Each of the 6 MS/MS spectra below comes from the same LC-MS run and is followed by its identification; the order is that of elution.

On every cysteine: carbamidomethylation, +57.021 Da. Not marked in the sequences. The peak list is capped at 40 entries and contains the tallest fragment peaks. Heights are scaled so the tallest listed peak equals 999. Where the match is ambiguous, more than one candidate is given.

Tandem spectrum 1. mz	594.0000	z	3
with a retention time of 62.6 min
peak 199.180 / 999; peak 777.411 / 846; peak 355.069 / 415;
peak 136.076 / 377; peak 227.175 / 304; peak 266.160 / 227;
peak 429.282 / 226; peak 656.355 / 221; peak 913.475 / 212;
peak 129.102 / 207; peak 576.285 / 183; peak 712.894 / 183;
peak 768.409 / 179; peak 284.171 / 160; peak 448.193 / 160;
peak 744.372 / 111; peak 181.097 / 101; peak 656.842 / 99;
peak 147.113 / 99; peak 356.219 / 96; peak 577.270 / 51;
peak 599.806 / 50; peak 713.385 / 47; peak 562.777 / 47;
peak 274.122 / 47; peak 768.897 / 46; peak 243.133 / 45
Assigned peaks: 147.113: y1 +K, 429.282: y4 +PGK, 599.806: y11++, 656.355: y12++ +I, 712.894: y13++ +L, 777.411: y14++ +E, 227.175: b2 +LI, 356.219: b3 +E, 129.102: y1-H2O, 768.409: y14-H2O++, 768.897: y14-NH3++, 199.180: a2, 243.133: IE internal
Matches:
#1 LIELIAEHHASHPGKK	90%
Modifications: none
Molecular formula: C80H130N24O22
Precursor error: -0.6 ppm
Explained intensity: 61%
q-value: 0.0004
Observed mass: 1778.978 Da

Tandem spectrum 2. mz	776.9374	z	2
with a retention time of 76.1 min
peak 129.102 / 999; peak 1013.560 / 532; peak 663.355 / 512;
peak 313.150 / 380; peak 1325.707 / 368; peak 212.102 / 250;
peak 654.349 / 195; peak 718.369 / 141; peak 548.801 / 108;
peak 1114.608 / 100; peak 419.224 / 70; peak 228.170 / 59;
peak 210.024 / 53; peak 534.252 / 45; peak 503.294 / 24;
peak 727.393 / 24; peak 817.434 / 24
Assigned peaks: 419.224: y4, 534.252: y5 +D, 718.369: y7 +AI, 817.434: y8 +V, 1013.560: y10 +PV, 1114.608: y11 +T, 1325.707: y13 +PN, 663.355: y13++, 228.170: b2 +VK, 129.102: y1-H2O, 548.801: y11-H2O++, 654.349: y13-H2O++, 212.102: PN internal, 313.150: PNT internal
Matches:
#1 VKPNTPVVAIDTNGK	99%
Modifications: none
Molecular formula: C68H117N19O22
Precursor error: -1.2 ppm
Explained intensity: 97%
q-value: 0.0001
Observed mass: 1551.860 Da

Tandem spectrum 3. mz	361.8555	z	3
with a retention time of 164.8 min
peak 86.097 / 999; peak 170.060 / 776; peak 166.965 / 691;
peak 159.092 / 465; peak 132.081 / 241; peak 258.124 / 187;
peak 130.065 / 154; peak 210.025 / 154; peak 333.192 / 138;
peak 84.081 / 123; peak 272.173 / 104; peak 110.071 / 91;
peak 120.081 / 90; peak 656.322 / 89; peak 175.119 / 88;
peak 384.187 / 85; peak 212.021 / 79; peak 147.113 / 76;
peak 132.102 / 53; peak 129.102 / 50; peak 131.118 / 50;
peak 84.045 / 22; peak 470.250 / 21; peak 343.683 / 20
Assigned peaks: 147.113: y1 +K, 333.192: y2 +W, 470.250: y3 +H, 656.322: y4 +W, 129.102: y1-H2O, 384.187: y5-NH3++, 272.173: a2, 84.045: imm Q-NH3, 84.081: imm K-NH3, 86.097: imm L/I, 110.071: imm H, 159.092: imm W
Matches:
#1 WLQWHWK	95%
Modifications: none
Molecular formula: C56H70N14O9
Precursor error: -0.3 ppm
Explained intensity: 47%
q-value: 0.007
Observed mass: 1082.545 Da

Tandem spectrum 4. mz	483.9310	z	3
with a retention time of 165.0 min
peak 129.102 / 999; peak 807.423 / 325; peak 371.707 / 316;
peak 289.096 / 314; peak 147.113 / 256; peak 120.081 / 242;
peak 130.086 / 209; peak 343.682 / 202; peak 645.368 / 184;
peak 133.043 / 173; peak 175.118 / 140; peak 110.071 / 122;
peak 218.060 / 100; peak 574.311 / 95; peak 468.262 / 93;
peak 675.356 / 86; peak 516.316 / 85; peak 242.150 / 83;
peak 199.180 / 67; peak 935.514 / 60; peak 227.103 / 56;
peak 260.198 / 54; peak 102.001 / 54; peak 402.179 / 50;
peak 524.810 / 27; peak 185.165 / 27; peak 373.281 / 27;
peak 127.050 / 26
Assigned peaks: 147.113: y1 +K, 260.198: y2 +L, 373.281: y3 +L, 807.423: y7, 935.514: y8 +K, 468.262: y8++, 524.810: y9++ +L, 645.368: y12++ +GAL, 218.060: b2 +CG, 289.096: b3 +A, 402.179: b4 +L, 129.102: y1-H2O, 130.086: y1-NH3, 133.043: a1, 242.150: GAL internal, 120.081: imm F
Matches:
#1 CGALLKGDFDLLK	99%
Modifications: only the fixed ones
Molecular formula: C65H108N16O19S
Precursor error: +1.0 ppm
Explained intensity: 71%
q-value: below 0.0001
Observed mass: 1448.771 Da

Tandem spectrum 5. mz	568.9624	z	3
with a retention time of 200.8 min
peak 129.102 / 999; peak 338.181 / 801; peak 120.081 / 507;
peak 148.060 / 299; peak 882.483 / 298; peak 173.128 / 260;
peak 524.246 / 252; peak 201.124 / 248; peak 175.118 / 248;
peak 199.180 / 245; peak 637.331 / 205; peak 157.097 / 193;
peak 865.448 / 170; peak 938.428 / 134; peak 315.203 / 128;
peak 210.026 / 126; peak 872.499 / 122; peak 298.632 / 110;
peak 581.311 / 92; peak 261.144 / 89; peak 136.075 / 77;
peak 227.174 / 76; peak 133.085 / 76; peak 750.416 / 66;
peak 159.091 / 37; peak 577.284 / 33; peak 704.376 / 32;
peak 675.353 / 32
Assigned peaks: 175.118: y1 +R, 338.181: y2 +Y, 524.246: y4 +AD, 637.331: y5 +I, 750.416: y6 +L, 865.448: y7 +D, 298.632: b5-H2O++, 938.428: b8-NH3, 675.353: b12-H2O++, 136.075: imm Y
Matches:
#1 QYGHQLIDLIADYR	90%
Modifications: none
Molecular formula: C77H117N21O23
Precursor error: +1.3 ppm
Explained intensity: 35%
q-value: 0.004
Observed mass: 1703.865 Da

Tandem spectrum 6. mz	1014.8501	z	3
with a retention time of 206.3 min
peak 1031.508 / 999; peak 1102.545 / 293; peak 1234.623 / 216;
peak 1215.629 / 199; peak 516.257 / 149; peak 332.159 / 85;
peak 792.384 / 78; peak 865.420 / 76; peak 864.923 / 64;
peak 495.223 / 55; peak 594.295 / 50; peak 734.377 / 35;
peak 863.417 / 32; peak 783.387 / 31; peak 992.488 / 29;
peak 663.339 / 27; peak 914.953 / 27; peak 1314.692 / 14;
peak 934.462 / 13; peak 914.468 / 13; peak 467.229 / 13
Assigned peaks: 663.339: y6, 734.377: y7 +A, 863.417: y8 +E, 934.462: y9 +A, 1031.508: y10 +P, 516.257: y10++, 1102.545: y11 +A, 1215.629: y12 +I, 1314.692: y13 +V, 1234.623: b11, 783.387: b14++ +PAY, 864.923: b15++ +Y, 332.159: PAY internal, 495.223: PAYY internal, 865.420: b15++ iso1
Matches:
#1 EISLPNMQHAIPAYYVIAPAEASSNLSR	90%
Modifications: none
Molecular formula: C135H212N36O42S
Precursor error: +0.1 ppm
Explained intensity: 92%
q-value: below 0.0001
Observed mass: 3041.528 Da

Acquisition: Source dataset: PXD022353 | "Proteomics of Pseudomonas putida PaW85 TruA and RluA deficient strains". Biological source: Pseudomonas putida KT2440. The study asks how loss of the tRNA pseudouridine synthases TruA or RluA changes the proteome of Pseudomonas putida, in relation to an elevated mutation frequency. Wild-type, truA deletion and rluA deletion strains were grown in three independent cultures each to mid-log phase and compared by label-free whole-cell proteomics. The enzyme used for digestion was trypsin. Recorded on LTQ Orbitrap XL.